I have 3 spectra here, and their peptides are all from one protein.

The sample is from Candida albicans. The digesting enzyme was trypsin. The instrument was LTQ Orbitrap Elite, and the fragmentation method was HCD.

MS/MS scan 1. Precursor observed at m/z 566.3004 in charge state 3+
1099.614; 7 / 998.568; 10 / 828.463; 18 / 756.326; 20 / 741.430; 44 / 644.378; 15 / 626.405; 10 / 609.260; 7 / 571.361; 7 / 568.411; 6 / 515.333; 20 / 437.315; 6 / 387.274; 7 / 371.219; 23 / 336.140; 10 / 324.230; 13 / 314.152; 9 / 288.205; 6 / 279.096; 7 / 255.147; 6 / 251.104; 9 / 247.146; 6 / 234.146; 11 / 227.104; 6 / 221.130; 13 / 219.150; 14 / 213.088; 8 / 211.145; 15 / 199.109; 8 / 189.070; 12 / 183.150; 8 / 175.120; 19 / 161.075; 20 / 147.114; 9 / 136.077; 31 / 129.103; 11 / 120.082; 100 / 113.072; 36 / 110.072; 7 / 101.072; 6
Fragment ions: 175.12: y(1); 288.21: y(2); 387.27: y(3); 515.33: y(4); 644.38: y(5); 741.43: y(6); 371.22: y(6)^2; 828.46: y(7); 998.57: y(9); 1099.61: y(10); 189.07: b(2); 336.14: b(3); 161.08: a(2); 199.11: internal PE-CO; 219.15: internal FV-CO; 227.10: internal PE; 247.15: internal FV; 101.07: Imm-Q; 120.08: Imm-F; 136.08: Imm-Y
Top hit: GMFVYTGLSPEQVIR (99%)

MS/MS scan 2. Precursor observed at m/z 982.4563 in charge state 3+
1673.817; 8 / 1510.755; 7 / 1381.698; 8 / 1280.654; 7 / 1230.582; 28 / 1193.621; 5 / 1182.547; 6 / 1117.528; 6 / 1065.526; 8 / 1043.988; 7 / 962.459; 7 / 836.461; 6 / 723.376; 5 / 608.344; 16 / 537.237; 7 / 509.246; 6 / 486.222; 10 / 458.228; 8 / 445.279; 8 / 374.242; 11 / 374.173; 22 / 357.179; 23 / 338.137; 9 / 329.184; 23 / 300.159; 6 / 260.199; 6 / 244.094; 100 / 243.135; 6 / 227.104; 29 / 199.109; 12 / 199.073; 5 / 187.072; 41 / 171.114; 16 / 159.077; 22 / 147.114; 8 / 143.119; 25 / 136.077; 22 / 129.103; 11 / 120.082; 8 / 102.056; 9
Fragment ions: 147.11: y(1); 260.20: y(2); 374.24: y(3); 445.28: y(4); 608.34: y(5); 723.38: y(6); 836.46: y(7); 1065.53: y(9); 1193.62: y(10); 1280.65: y(11); 1381.70: y(12); 1510.76: y(13); 1673.82: y(14); 962.46: y(16)^2; 1043.99: y(17)^2; 1117.53: y(18)^2; 1230.58: y(20)^2; 187.07: b(2); 244.09: b(3); 357.18: b(4); 486.22: b(5); 129.10: y(1)-H2O; 159.08: a(2); 329.18: a(4); 458.23: a(5); 143.12: internal GL-CO; 171.11: internal GL; 199.11: internal EP-CO; 227.10: internal EP; 243.14: internal LE; 300.16: internal GLE; 374.17: internal PEF; 537.24: internal PEFY; 102.06: Imm-E; 120.08: Imm-F; 136.08: Imm-Y
Top hit: DAGLEPEFYSYYETSKNDLDYANLK (99%)

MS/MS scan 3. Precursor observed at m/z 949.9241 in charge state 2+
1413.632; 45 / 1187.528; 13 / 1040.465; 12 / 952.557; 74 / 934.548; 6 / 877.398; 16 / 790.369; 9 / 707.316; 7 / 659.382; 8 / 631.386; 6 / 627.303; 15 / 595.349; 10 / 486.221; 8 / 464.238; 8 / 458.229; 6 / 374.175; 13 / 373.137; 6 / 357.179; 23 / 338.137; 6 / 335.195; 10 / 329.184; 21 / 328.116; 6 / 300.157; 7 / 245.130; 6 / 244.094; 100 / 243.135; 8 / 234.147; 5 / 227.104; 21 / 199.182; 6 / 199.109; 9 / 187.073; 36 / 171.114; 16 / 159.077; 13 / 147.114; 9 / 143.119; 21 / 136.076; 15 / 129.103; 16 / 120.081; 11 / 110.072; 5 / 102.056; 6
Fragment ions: 147.11: y(1); 234.15: y(2); 335.20: y(3); 464.24: y(4); 627.30: y(5); 790.37: y(6); 877.40: y(7); 1040.47: y(8); 1187.53: y(9); 1413.63: y(11); 707.32: y(11)^2; 187.07: b(2); 244.09: b(3); 357.18: b(4); 486.22: b(5); 129.10: y(1)-H2O; 159.08: a(2); 329.18: a(4); 458.23: a(5); 143.12: internal GL-CO; 171.11: internal GL; 199.11: internal EP-CO; 227.10: internal EP; 243.14: internal LE; 300.16: internal GLE; 374.18: internal PEF; 102.06: Imm-E; 120.08: Imm-F; 136.08: Imm-Y
Top hit: DAGLEPEFYSYYETSK (99%)

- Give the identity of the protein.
  Aspartate transaminase (AAT1, A0A1D8PHC9).

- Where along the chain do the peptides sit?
  DAGLEPEFYSYYETSK (173-188), DAGLEPEFYSYYETSKNDLDYANLK (173-197), GMFVYTGLSPEQVIR (385-399).

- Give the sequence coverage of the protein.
  They account for 40 of the protein's 437 residues (9%).